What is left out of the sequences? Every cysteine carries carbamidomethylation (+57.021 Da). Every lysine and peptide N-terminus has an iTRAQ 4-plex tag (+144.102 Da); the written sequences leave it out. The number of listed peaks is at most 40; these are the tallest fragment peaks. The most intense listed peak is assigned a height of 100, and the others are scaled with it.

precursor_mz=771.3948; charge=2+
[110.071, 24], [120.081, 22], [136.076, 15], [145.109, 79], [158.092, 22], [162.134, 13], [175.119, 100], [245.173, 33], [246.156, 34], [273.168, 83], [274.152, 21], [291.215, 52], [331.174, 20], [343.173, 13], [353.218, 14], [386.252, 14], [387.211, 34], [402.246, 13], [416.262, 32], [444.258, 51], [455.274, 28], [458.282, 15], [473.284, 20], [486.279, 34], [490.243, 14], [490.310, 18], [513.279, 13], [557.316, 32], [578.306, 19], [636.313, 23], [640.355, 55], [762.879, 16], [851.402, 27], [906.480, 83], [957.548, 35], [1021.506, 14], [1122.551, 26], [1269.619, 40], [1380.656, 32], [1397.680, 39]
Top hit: QFTN[Deamidated]TNLAFNAR
Assignment confidence: almost certain, 99%
Not ruled out: n/a
Formula: C65[13C]3H104N19[15N]O21 | Theoretical neutral mass: 1540.7756 Da | Bonds covered: 8 of 11 | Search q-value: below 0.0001 | Residues the ladder does not order: T5-N6, A8-N10
Explained peaks: y1 (175.119), y2 (246.156), y5 (578.306), y8 (906.480), y9 (1021.506), y10 (1122.551), y11 (1269.619), b1 (273.168), b4 (636.313), b6 (851.402), y1-NH3 (158.092), y3-NH3 (343.173), y4-NH3 (490.243), a1 (245.173), precursor-NH3 2+ (762.879), immonium F (120.081), tag ion (145.109)

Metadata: The material is from Mus musculus. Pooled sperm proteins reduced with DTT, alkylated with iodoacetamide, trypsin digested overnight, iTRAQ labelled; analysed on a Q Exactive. Sample conditions: material: sperm; itraq mix: Cmtm4 knockout and wild type. Proteins were digested with trypsin. Recorded on Q Exactive.